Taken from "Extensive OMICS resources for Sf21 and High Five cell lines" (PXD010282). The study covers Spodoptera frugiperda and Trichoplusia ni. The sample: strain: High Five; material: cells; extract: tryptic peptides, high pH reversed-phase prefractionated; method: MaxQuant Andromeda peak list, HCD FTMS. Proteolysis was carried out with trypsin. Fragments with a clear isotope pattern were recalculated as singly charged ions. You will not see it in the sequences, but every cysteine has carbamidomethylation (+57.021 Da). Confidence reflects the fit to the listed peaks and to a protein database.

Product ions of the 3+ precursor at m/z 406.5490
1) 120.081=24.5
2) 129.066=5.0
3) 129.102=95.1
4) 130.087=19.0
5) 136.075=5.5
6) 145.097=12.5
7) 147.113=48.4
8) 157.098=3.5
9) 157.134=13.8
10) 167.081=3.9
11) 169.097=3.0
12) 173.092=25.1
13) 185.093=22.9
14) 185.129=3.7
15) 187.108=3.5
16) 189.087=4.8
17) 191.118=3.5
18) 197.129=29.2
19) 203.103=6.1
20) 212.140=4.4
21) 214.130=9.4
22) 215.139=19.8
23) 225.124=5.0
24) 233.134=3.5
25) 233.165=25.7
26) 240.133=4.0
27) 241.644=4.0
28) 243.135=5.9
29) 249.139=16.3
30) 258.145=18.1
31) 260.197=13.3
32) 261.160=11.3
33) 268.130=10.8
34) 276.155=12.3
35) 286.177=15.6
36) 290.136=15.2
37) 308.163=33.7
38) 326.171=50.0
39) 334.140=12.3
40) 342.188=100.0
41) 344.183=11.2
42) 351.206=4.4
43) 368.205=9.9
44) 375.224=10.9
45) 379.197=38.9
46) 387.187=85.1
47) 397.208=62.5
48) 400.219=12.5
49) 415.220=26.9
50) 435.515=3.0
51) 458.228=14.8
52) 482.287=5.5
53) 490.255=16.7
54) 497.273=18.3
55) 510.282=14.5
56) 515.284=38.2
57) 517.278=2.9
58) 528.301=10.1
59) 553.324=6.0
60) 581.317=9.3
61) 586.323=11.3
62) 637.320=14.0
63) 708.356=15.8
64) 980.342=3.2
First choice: GRQPAAFDVEK 99%
Modifications: none
Precursor error: +4.2 ppm
Bond coverage: 8 of 10
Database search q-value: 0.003
Precursor neutral mass: 1216.625 Da
Interpreted peaks: y1 = 147.113 | y2 = 276.155 | y3 = 375.224 | y4 = 490.255 | y5 = 637.320 | y6 = 708.356 | b2 = 214.130 | b3 = 342.188 | b5 = 510.282 | b6 = 581.317 | y1-H2O = 129.102 | y1-NH3 = 130.087 | y2-H2O = 258.145 | a5 = 482.287 | a6 = 553.324 | PAA internal = 240.133 | AFD internal = 334.140 | immonium F = 120.081